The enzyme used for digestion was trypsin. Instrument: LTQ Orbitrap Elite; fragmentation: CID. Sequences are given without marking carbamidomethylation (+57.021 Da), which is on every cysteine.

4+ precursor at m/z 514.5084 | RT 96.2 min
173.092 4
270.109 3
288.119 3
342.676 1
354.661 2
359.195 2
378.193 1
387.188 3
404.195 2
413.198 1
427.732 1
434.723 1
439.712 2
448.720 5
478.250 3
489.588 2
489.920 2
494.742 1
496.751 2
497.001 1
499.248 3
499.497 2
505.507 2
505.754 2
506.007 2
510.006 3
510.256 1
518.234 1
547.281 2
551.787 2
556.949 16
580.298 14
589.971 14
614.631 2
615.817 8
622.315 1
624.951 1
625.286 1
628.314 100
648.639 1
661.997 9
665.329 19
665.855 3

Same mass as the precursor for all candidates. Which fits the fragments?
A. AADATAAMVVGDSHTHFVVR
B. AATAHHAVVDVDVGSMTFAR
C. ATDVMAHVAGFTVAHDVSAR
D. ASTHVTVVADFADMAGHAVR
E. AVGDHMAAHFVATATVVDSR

Answer: C (ATDVMAHVAGFTVAHDVSAR). The matched b and y ions number 1 for A, 2 for B, 19 for C, 1 for D and 1 for E.

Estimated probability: 0.99
Ions assigned: 547.281 -> y5, 342.676 -> y6++, 378.193 -> y7++, 427.732 -> y8++, 478.250 -> y9++, 551.787 -> y10++, 580.298 -> y11++, 615.817 -> y12++, 489.588 -> y14+++, 556.949 -> y16+++, 589.971 -> y17+++, 628.314 -> y18+++, 661.997 -> y19+++, 496.751 -> y19++++, 173.092 -> b2, 288.119 -> b3, 387.188 -> b4, 518.234 -> b5, 413.198 -> b8++, 448.720 -> b9++, 270.109 -> b3-H2O, 354.661 -> b7-H2O++, 404.195 -> b8-H2O++, 439.712 -> b9-H2O++, 359.195 -> a4, 510.006 -> p-H2O++++, 510.256 -> p-NH3++++, 489.920 -> y14+++ M+1, 497.001 -> y19++++ M+1